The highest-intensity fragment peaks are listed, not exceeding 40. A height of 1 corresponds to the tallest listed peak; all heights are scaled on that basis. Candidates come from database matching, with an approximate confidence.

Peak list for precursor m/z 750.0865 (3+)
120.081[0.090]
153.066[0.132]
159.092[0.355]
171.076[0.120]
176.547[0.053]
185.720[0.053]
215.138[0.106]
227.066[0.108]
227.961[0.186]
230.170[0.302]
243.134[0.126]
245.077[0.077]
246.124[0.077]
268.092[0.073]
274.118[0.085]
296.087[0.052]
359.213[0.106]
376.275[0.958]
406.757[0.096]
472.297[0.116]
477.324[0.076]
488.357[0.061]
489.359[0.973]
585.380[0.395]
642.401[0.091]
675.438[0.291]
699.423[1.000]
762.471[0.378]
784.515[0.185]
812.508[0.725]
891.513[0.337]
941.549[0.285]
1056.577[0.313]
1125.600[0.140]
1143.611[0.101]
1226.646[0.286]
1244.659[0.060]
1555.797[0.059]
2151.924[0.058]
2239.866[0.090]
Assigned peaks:
376.275  y1 +K(+229.16)
489.359  y2 +I
675.438  y3 +W
762.471  y4 +S
891.513  y5 +E
359.213  b1 +(+229.16)-E
472.297  b2 +L
585.380  b3 +L
642.401  b4 +G
699.423  b5 +G
812.508  b6 +I
941.549  b7 +E
1056.577  b8 +D
1143.611  b9 +S
1244.659  b10 +T
1125.600  b9-H2O
1226.646  b10-H2O
1555.797  b13-H2O
784.515  a6
215.138  internal TL
227.066  internal ED-H2O
243.134  internal IE
245.077  internal ED
246.124  internal SW-CO
274.118  internal SW
159.092  W immonium
230.170  cleaved tag
First choice: (+229.16)-ELLGGIEDSTLESWIK(+229.16)
Conf.: 0.99
PTMs: a TMT 6/10/11-plex tag on the N-terminus and a TMT 6/10/11-plex tag on K16 | Precursor mass error: -1.2 ppm | Cleavages seen: 15 of 15 | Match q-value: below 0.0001 | Source protein: Eukaryotic translation initiation factor 3 subunit K (eIF3k, Q9W2D9) | Taxon: Drosophila melanogaster

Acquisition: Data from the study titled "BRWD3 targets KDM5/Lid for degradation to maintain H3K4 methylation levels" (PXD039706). The sample was sourced from Drosophila melanogaster. The sample: material: embryos; time: 18-24 h after egg laying; extract: anti-HA immunoprecipitation; mixed conditions: BRWD3-HA IP and Oregon-R control IP, 3 replicates each. enzyme=trypsin. The mass spectrometer used was Orbitrap Fusion, with HCD as the fragmentation method.